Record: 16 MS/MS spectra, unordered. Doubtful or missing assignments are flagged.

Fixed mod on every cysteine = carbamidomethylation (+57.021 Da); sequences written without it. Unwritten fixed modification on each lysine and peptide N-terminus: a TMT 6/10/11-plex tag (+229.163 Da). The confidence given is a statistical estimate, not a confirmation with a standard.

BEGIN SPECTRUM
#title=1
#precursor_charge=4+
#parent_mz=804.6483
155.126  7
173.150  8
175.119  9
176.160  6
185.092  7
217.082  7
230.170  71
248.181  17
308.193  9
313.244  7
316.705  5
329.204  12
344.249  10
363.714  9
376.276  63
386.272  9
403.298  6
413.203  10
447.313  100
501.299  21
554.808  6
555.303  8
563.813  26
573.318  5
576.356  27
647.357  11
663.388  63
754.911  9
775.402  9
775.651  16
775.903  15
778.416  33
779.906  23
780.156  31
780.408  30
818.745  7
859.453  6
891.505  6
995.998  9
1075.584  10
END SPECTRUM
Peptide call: no confident match

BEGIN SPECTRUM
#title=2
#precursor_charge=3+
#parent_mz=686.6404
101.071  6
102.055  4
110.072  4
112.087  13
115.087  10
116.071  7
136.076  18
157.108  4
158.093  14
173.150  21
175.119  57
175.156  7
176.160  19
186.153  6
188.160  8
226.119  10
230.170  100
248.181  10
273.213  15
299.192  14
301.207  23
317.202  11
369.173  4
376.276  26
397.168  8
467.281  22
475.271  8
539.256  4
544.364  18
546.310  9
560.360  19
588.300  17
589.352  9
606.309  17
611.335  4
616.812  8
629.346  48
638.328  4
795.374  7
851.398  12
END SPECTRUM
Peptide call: unidentified

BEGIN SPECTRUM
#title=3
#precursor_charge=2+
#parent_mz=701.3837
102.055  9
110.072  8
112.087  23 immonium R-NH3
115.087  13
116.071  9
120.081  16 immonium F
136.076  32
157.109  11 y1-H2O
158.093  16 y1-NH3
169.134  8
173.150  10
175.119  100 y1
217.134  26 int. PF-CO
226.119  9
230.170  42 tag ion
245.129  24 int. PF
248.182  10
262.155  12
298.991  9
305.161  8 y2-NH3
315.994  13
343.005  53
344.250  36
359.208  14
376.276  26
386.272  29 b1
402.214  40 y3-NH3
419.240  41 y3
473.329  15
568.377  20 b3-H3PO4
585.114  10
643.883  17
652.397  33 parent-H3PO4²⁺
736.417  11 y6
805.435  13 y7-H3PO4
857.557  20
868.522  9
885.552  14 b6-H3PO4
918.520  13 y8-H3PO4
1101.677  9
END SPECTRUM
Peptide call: RLS[Phospho]FAVPFR
Est. probability: 99%
Runners-up: none
Monoisotopic mass: 1400.7533 Da
Order taken from the database: L2-S3, F4-V6, P7-F8

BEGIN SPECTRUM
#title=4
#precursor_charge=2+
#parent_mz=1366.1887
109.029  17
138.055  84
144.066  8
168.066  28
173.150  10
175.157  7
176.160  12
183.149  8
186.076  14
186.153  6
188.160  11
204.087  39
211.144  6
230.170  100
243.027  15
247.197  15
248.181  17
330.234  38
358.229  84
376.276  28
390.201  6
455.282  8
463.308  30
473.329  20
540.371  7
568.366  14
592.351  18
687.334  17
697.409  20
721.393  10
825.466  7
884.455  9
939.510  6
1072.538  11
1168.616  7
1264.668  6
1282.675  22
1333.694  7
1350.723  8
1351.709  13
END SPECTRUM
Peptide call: no reliable match

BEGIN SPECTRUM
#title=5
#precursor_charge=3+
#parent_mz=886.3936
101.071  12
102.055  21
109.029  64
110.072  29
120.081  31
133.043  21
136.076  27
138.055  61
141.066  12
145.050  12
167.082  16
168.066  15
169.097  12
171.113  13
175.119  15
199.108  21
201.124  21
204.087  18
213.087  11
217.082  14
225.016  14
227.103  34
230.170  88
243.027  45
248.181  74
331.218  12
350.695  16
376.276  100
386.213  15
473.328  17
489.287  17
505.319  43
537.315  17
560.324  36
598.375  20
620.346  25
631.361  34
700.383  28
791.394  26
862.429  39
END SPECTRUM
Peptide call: no confident match

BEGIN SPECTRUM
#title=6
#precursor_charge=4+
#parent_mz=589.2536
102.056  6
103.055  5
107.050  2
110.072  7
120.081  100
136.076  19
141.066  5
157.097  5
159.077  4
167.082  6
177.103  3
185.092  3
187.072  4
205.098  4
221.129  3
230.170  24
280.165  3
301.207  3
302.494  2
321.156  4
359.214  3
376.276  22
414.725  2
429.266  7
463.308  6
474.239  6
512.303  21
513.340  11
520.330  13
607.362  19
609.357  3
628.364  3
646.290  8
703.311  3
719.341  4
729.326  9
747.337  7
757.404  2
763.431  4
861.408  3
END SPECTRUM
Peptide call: unknown

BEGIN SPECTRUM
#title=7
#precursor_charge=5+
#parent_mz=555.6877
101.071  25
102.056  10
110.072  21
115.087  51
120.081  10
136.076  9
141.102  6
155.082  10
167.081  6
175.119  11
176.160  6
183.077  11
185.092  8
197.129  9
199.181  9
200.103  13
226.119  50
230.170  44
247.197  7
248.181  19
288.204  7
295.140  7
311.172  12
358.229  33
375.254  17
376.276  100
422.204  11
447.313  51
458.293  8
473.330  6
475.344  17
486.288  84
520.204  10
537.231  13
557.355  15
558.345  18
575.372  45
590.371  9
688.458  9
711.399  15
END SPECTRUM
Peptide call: unknown

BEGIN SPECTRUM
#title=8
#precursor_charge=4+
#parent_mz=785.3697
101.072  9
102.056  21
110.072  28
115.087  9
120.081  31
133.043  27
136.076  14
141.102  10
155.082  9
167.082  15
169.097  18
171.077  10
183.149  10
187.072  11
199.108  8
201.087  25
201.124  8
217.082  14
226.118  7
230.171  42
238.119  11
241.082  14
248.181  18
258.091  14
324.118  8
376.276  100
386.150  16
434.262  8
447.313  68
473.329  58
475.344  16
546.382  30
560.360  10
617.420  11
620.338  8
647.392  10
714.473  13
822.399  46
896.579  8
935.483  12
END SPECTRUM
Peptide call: unidentified

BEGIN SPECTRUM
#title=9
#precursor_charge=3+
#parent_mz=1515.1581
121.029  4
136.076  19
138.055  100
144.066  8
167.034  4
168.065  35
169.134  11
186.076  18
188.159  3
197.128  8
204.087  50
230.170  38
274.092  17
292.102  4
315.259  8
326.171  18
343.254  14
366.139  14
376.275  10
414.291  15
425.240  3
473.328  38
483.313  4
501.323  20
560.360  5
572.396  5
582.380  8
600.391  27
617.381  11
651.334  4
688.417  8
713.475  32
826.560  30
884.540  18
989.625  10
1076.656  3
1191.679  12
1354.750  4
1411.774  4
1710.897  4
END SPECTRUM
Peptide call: none found

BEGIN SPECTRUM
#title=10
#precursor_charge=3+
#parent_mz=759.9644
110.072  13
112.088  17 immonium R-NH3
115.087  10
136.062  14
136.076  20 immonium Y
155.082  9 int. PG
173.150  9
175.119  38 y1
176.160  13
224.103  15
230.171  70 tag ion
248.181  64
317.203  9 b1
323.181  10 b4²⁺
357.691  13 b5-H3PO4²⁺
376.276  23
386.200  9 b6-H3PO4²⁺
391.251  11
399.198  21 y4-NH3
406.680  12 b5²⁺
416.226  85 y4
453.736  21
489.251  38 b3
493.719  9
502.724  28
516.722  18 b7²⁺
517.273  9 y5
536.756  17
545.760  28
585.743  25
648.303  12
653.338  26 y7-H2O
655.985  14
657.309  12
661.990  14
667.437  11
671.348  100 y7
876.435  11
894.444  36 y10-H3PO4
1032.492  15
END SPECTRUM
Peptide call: SGDRS[Phospho]GYSS[Phospho]PGS[Phospho]PGTPGSR
Est. probability: 80%
Runners-up: SGDRS[Phospho]GYS[Phospho]SPGS[Phospho]PGTPGSR (prob. 15%)
The site of the modification is ambiguous.

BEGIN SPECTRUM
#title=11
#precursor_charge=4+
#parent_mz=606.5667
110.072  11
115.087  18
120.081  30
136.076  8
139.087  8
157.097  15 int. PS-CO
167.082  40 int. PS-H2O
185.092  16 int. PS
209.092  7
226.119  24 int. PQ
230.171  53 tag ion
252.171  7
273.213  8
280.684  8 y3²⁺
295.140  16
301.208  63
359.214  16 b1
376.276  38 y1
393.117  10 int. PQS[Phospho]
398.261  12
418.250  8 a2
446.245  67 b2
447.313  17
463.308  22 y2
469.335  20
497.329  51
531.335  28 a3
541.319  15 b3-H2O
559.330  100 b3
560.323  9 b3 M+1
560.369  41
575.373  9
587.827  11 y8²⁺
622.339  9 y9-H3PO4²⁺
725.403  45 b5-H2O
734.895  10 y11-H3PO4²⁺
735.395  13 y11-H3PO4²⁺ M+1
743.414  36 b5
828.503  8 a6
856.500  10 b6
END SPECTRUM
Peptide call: ESIPSLPQS[Phospho]PMRETPSK selected as M+1
Est. probability: 85%
Runners-up: ESIPSLPQSPMRET[Phospho]PSK selected as M+1 (prob. 10%)
The site of the modification is ambiguous.
Monoisotopic mass: 2421.2381 Da
Order taken from the database: P4-S5, P7-S9, P10-T14

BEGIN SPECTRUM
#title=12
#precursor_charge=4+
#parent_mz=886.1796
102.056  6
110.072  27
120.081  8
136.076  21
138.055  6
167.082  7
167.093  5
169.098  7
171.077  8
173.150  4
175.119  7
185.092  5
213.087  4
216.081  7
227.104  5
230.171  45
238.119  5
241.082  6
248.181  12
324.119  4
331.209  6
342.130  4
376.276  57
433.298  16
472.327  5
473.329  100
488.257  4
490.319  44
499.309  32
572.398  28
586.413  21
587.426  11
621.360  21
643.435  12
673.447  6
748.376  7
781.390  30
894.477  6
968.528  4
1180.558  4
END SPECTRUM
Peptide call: no peptide assigned

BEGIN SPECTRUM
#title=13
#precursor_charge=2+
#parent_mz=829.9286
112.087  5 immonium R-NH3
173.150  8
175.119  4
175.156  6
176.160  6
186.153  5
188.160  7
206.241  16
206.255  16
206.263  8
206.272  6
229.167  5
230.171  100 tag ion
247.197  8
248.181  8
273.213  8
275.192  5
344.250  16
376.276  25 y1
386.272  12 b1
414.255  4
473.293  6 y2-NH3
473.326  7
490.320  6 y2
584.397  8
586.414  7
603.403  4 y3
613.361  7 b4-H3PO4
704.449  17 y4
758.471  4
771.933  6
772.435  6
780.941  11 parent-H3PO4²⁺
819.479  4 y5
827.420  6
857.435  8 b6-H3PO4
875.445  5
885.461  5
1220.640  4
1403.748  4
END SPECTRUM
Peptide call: RASS[Phospho]EDTLNK
Est. probability: 55%
Runners-up: RAS[Phospho]SEDTLNK (prob. 40%)
The site of the modification is ambiguous.

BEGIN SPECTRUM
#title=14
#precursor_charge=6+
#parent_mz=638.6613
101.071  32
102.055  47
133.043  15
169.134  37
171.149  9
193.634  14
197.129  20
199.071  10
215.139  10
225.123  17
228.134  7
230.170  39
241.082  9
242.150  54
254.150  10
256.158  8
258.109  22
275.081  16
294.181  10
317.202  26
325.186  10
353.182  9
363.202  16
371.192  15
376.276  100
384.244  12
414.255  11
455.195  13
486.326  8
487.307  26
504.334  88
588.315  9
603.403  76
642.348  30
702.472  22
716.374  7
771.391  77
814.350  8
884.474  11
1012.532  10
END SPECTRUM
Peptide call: no reliable match

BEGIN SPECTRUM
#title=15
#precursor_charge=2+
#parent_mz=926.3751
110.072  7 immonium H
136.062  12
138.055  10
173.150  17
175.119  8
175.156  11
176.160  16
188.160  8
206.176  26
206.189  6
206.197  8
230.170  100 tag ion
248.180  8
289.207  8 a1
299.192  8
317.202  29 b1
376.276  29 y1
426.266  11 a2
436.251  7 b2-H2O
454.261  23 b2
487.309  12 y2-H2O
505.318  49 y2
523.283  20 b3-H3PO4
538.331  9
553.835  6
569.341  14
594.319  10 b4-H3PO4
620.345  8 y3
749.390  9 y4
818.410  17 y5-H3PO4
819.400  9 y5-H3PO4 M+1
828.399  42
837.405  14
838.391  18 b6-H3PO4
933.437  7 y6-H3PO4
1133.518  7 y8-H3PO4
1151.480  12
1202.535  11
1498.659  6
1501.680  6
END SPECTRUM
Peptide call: SHS[Phospho]AEDS[Phospho]EDEK
Est. probability: 99%
Runners-up: none
Monoisotopic mass: 1850.7378 Da
Order taken from the database: S3-S7

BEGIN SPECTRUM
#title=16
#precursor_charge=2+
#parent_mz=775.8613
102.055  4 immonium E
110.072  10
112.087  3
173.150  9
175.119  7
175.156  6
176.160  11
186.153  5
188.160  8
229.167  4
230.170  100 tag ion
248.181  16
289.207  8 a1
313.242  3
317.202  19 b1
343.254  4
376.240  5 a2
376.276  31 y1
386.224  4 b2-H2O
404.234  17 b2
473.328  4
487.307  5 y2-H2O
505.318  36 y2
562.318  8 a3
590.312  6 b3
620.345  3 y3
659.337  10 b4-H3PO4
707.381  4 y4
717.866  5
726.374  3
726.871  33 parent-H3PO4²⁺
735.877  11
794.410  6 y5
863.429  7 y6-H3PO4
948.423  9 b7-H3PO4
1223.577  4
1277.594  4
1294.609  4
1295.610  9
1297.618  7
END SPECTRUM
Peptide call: SSWS[Phospho]SSDEK
Est. probability: 95%
Runners-up: none
Monoisotopic mass: 1549.7067 Da
Order taken from the database: none

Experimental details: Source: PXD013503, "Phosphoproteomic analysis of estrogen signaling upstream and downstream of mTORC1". The sample originates from Homo sapiens. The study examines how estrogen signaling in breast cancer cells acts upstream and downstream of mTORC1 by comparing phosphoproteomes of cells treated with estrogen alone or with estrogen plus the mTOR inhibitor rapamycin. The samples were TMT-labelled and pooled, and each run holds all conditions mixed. Recorded on Q Exactive.